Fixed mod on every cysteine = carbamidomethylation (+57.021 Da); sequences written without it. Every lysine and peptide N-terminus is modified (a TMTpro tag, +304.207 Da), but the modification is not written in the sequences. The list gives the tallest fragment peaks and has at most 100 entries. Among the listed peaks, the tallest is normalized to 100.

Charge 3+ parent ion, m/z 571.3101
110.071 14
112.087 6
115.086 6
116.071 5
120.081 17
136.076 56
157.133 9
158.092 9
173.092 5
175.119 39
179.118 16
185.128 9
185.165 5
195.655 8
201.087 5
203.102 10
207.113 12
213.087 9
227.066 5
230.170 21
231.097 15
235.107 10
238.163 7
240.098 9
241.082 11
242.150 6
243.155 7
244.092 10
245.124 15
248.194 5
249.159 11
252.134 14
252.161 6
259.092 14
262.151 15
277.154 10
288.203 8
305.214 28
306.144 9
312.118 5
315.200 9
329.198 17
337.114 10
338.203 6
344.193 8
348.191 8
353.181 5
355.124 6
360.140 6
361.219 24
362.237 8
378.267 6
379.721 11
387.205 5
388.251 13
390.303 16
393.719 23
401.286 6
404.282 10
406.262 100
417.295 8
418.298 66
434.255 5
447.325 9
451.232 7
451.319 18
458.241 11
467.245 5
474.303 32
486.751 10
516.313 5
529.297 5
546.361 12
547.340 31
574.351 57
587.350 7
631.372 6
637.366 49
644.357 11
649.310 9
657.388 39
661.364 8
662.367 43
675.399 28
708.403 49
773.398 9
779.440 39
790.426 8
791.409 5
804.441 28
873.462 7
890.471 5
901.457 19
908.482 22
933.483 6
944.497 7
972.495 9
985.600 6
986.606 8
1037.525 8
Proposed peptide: TPATEEAAYLVSR
Match confidence: 99%
Runners-up: none
PTMs: only the fixed ones; Elemental formula: C69[13C]7H123N17[15N]2O25; Calculated monoisotopic mass: 1710.9113 Da; Intensity explained: 55%; Bonds covered: 11 of 12; Measured neutral mass: 1710.908 Da; Order not fixed by the main ion series: P2-A3
Peak identities:
406.26 b(1)
574.35 b(3)
136.08 Imm-Y
637.37 y(5)
708.40 y(6)
779.44 y(7)
657.39 b(4)-H2O
175.12 y(1)
474.30 y(4)
804.44 b(5)
675.40 b(4)
305.21 intact tag
361.22 y(3)
908.48 y(8)
231.10 internal TE
245.12 y(2)-NH3
262.15 y(2)
259.09 internal EE
207.11 internal AY-CO
546.36 a(3)
241.08 internal EE-H2O
249.16 internal YL-CO
235.11 internal AY
277.15 internal YL
203.10 internal TE-CO
306.14 internal AAY
158.09 y(1)-NH3
213.09 internal TE-H2O
1037.53 y(9)
348.19 internal AYL
344.19 y(3)-NH3
933.48 b(6)
112.09 Imm-R-NH3
378.27 a(1)
360.14 internal TEE
890.47 y(8)-H2O
173.09 internal AT
201.09 internal EA

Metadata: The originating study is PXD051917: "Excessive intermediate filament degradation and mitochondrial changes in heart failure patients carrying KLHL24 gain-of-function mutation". Source species: Homo sapiens. The protein sample was treated with trypsin for digestion. The mass spectrometer used was Orbitrap Exploris 480, with HCD as the fragmentation method.